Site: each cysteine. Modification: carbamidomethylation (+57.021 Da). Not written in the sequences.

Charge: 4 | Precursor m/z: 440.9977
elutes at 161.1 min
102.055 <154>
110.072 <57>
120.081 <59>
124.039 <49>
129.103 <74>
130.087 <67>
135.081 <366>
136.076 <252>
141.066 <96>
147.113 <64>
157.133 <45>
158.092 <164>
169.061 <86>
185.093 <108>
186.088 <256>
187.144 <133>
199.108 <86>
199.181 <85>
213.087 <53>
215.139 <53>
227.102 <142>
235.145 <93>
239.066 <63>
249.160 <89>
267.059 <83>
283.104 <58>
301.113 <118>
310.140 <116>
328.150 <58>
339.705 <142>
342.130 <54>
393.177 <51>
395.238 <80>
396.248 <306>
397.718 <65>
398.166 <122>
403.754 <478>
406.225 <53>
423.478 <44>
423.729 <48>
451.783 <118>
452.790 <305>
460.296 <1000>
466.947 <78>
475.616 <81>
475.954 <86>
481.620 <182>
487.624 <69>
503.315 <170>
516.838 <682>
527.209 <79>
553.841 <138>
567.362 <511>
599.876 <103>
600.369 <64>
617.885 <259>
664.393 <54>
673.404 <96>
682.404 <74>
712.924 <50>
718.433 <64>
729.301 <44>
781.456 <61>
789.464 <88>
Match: NADPETTLLAYLRRK
Certainty: 0.99
Elemental formula: C77H129N23O24; Calculated monoisotopic mass: 1759.9581 Da; Precursor mass error: +2.0 ppm; Bonds covered: 9 of 14
Annotated peaks: 102.055 = E immonium | 129.103 = y1-H2O | 130.087 = y1-NH3 | 136.076 = Y immonium | 147.113 = y1 | 158.092 = a2 | 169.061 = b2-NH3 | 185.093 = int. DP-CO | 186.088 = b2 | 187.144 = int. TL-CO | 199.108 = int. PE-CO | 213.087 = int. DP | 215.139 = int. TL | 227.102 = int. PE | 283.104 = b3-H2O | 301.113 = b3 | 310.140 = int. PET-H2O | 328.150 = int. PET | 342.130 = int. DPE | 395.238 = y6-NH3++ | 398.166 = b4 | 403.754 = y6++ | 451.783 = y7-NH3++ | 460.296 = y7++ | 487.624 = y12+++ | 516.838 = y8++ | 527.209 = b5 | 567.362 = y9++ | 617.885 = y10++ | 673.404 = y11-H2O++ | 682.404 = y11++ | 718.433 = y5-NH3 | 729.301 = b7 | 789.464 = y6-NH3

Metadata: Species: Homo sapiens. Sample conditions: method: Q Exactive, LC-MS/MS. Digestion was done with trypsin. The fragmentation method was HCD.